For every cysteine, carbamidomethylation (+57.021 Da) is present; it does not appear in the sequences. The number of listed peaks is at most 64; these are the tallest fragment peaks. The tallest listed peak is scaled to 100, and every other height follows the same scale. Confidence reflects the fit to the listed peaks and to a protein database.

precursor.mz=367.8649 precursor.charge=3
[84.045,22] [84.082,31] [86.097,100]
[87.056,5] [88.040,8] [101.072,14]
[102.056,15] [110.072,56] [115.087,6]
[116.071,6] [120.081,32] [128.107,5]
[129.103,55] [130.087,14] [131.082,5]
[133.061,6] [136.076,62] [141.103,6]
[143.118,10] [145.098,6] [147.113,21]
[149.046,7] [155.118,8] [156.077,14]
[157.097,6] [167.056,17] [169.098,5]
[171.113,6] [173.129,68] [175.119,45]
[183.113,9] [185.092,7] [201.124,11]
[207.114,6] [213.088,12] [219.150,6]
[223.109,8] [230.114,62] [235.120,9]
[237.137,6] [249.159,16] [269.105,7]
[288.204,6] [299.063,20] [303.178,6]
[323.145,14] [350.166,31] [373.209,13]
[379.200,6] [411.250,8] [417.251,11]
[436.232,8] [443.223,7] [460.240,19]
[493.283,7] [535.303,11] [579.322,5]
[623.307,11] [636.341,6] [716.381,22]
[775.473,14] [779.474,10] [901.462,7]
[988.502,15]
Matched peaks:
- 133.061: y1+ +N
- 230.114: y2+ +P
- 579.322: y5+ +IVH
- 716.381: y6+ +H
- 901.462: y8+ +AN
- 201.124: b2+ +TV
- 636.341: b6+
- 213.088: y2-NH3+
- 183.113: b2-H2O+
- 173.129: a2+
- 323.145: int. ANH
- 436.232: int. ANHI
- 86.097: imm. L/I
- 87.056: imm. N
- 110.072: imm. H
Proposed peptides:
- TVANHIVHPN - confident
Mods: none | Theoretical neutral mass: 1100.5727 Da | Precursor mass error: +0.2 ppm | Explained intensity: 36% | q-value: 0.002 | Protein's organism: Sordaria macrospora | Peptide ends: one end was not made by the enzyme | Residues the ladder does not order: T1-V2, A3-N4, V7-H8

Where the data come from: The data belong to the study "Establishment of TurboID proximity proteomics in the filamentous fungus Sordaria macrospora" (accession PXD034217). Sample organism: Sordaria macrospora. Sample conditions: material: mycelium; medium: Sordaria Westergaard's medium with 50 nM biotin and 40 mg/L arginine; time: 4 days growth; treatment: biotin boost 10 µM, 30 min; extract: biotin affinity purification (Strep-Tactin). The peptides result from digestion with trypsin. The spectra were recorded on Q Exactive HF. Fragments with a clear isotope pattern were recalculated as singly charged ions.